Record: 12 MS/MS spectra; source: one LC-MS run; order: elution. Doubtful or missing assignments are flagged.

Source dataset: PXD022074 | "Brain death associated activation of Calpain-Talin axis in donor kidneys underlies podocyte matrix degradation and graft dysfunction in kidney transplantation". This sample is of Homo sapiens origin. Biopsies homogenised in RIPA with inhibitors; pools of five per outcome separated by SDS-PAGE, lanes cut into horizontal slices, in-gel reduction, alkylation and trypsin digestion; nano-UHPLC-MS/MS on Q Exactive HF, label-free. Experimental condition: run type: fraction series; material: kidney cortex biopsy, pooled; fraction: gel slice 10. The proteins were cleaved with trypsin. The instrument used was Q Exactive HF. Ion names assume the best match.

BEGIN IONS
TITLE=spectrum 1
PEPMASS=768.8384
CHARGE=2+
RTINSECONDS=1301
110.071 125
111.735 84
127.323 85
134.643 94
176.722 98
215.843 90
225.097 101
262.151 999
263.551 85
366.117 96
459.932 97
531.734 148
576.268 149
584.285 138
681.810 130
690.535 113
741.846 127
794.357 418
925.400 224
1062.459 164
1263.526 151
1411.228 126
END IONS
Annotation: immonium H (110.071), int SH (225.097), y2 (262.151), y9 2+ (531.734), y12 2+ (681.810), y7 (794.357), y8 (925.400), y9 (1062.459), y11 (1263.526)
Rank 1: SSVNSHMTQSTDSR
Probability correct: 0.90
Formula: C58H97N21O26S; Calculated mass: 1535.6634 Da; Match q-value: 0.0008

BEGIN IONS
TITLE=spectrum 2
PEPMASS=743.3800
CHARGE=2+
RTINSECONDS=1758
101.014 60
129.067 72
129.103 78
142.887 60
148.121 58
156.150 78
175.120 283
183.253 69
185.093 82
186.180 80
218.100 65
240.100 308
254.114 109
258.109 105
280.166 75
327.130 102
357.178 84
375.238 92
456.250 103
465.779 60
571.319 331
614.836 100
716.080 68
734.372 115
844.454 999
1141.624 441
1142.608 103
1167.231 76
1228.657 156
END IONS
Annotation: y1 (175.120), int SP (185.093), b2-H2O (240.100), b2 (258.109), b3-H2O (327.130), y3 (375.238), y10 2+ (571.319), y11 2+ (614.836), parent-H2O 2+ (734.372), y7 (844.454), y10 (1141.624), y11 (1228.657)
Rank 1: EQSPSLPEKDTVR
Probability correct: 0.90
Formula: C62H104N18O24; Calculated mass: 1484.7471 Da; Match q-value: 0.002

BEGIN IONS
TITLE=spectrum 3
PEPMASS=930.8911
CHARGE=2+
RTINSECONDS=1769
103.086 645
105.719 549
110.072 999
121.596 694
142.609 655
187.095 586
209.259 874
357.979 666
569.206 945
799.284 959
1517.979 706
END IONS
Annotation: immonium H (110.072), b4 (569.206), b6 (799.284)
Rank 1: [Acetyl]-MEEHTEAGSAPEM[Oxidation]GAQK
Probability correct: 0.60

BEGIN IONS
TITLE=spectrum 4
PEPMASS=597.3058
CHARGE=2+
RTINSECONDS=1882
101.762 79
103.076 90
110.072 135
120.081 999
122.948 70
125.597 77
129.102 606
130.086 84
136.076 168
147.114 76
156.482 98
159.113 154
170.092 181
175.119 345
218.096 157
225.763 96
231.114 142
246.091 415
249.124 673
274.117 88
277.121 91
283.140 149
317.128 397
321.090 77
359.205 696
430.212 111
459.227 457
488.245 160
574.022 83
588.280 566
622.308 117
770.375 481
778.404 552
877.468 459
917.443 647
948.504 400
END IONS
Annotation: y1 (175.119), a2 (218.096), b2 (246.091), b3 (317.128), y6 (622.308), y8 (778.404), y9 (877.468), y10 (948.504)
Rank 1: NMAVGVTSTASR
Probability correct: 0.90
Formula: C47H84N16O18S; Calculated mass: 1192.5870 Da; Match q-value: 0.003

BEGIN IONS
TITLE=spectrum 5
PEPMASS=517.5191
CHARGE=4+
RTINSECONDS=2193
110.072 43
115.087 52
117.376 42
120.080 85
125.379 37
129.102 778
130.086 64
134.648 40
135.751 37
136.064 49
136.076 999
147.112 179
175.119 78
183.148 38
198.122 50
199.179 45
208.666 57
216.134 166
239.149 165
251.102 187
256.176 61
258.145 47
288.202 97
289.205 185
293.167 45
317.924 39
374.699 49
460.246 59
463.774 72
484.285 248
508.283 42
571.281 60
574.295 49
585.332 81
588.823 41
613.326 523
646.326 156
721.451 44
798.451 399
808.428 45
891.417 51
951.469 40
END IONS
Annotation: b2-NH3 2+ (120.080), y1-H2O (129.102), y1-NH3 (130.086), immonium Y (136.076), y1 (147.112), int SK-H2O (198.122), int SK (216.134), b2-NH3 (239.149), int YS (251.102), b2 (256.176), y2-NH3 (258.145), y4 (460.246), y8 2+ (463.774), b4 (484.285), y5-NH3 (571.281), a5 (585.332), y10 2+ (588.823), b5 (613.326), y11 2+ (646.326), y7 (798.451), b7 (891.417)
Rank 1: VRIDEYDYSKPIQGQQK
Probability correct: 0.99
Formula: C91H143N25O30; Calculated mass: 2066.0433 Da; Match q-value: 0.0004

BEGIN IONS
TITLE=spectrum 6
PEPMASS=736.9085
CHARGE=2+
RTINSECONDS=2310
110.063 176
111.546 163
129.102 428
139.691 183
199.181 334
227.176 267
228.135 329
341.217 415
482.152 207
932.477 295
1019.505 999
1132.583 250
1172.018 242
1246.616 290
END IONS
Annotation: a2 (199.181), b2 (227.176), int LN (228.135), b3 (341.217), y8 (932.477), y9 (1019.505), y10 (1132.583), y11 (1246.616)
Rank 1: ILNLSGNELKSER
Probability correct: 0.90
Formula: C62H109N19O22; Calculated mass: 1471.7995 Da; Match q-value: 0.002

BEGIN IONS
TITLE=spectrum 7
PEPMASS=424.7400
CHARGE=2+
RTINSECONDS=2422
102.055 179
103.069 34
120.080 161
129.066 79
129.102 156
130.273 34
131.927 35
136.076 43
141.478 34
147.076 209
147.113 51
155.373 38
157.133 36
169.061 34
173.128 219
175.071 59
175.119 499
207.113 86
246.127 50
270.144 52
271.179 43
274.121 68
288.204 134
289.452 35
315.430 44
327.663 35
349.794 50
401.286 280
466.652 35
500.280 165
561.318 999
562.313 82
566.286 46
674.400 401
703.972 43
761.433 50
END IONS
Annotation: a2 (147.076), b2 (175.071), y1 (175.119), int IC[Carbamidomethyl]-CO (246.127), b3-H2O (270.144), y2-NH3 (271.179), int IC[Carbamidomethyl] (274.121), y2 (288.204), y3 (401.286), y4 (561.318), y5 (674.400), y6 (761.433)
Rank 1: SSIC[Carbamidomethyl]LLR
Probability correct: 0.90
Formula: C35H65N11O11S; Calculated mass: 847.4586 Da; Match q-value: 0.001

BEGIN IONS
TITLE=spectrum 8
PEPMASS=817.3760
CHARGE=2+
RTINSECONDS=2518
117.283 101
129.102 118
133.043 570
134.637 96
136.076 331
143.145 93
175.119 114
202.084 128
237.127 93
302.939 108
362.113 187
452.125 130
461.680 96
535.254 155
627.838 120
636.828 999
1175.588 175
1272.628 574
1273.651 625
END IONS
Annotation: immonium C(cam) (133.043), y1 (175.119), b2 (202.084), b3 (362.113), y5 (535.254), y12 2+ (636.828), y11 (1175.588), y12 (1272.628)
Rank 1: NSC[Carbamidomethyl]PPTSELLGTSDR
Probability correct: 0.90
Formula: C65H108N20O27S; Calculated mass: 1632.7413 Da; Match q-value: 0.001

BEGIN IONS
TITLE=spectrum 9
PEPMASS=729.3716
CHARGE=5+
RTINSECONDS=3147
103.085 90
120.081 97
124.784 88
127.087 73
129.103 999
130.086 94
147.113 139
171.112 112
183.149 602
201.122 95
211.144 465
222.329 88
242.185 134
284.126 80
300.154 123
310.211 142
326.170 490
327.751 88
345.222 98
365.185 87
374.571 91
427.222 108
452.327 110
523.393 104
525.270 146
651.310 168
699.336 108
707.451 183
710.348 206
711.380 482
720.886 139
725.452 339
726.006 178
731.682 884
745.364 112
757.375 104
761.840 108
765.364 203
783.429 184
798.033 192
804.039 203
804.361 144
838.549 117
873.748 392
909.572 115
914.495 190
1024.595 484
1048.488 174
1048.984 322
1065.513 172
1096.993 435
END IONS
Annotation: y1-H2O (129.103), y1-NH3 (130.086), y1 (147.113), y2-NH3 (201.122), b2 (242.185), int ADP (284.126), int LAD (300.154), int PIV (310.211), int DPL (326.170), y3 (365.185), b4 (452.327), int PPDSK (525.270), y19 3+ (699.336), b7-H2O (707.451), b7 (725.452), y20 3+ (731.682), y14-NH3 2+ (761.840), y21 3+ (765.364), b8 (838.549), y24 3+ (873.748), b9 (909.572), b10 (1024.595), y19 2+ (1048.488), y19 2+ isotope (1048.984)
Rank 1: KIPIVSSLADPLDTPPDSKEGIVVESNHDSHM[Oxidation]AK
Probability correct: 0.90
Formula: C157H256N42O55S; Calculated mass: 3641.8247 Da; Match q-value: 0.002

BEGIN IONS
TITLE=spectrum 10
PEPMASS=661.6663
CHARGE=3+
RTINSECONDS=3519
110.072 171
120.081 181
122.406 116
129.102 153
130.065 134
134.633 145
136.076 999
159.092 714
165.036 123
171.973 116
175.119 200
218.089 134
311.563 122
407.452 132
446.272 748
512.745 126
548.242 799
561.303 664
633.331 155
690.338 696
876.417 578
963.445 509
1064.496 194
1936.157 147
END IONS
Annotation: immonium Y (136.076), immonium W (159.092), y1 (175.119), y4 (446.272), y5 (561.303), y6 (690.338), y7 (876.417), y8 (963.445), y9 (1064.496)
Rank 1: NEKGLLTYTSWEDALSR
Probability correct: 0.90
Formula: C87H135N23O30; Calculated mass: 1981.9745 Da; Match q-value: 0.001

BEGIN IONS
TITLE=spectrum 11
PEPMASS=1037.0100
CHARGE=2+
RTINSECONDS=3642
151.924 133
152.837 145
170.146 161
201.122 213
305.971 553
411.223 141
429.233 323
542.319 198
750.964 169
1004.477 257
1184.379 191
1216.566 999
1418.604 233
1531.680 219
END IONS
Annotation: b2 (201.122), b4-H2O (411.223), b4 (429.233), b5 (542.319), y9 (1004.477), y11 (1216.566), y13 (1418.604), y14 (1531.680)
Rank 1: SLLDIISDPDAGTPEDKMR
Probability correct: 0.90
Formula: C87H145N23O33S; Calculated mass: 2072.0096 Da; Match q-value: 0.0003

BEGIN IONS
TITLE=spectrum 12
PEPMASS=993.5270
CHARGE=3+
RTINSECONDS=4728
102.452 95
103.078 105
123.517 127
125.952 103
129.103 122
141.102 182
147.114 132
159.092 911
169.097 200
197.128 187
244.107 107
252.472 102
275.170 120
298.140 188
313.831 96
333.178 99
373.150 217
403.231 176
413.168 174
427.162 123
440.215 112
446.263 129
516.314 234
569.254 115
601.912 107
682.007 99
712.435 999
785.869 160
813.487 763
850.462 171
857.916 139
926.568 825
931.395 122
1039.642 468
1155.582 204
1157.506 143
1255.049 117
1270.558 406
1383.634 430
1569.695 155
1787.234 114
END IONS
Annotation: y1-H2O (129.103), y1 (147.114), immonium W (159.092), int PV (197.128), int WG (244.107), y3 (275.170), int WGE (373.150), y4 (403.231), y5 (516.314), y7 (712.435), y8 (813.487), y9 (926.568), y10 (1039.642), b10 (1157.506), b11 (1270.558), b12 (1383.634)
Rank 1: DSSTWTVDHQLLWGEALLITPVLQAGK
Probability correct: 0.90
Formula: C136H212N34O41; Calculated mass: 2977.5549 Da; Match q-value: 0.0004
Further peaks fit a co-eluting peptide: VGDPAEDFGTFFSAVIDAK (2+), giving y3 (333.178), b5 (440.215), y4 (446.263), b6 (569.254), y8 (850.462)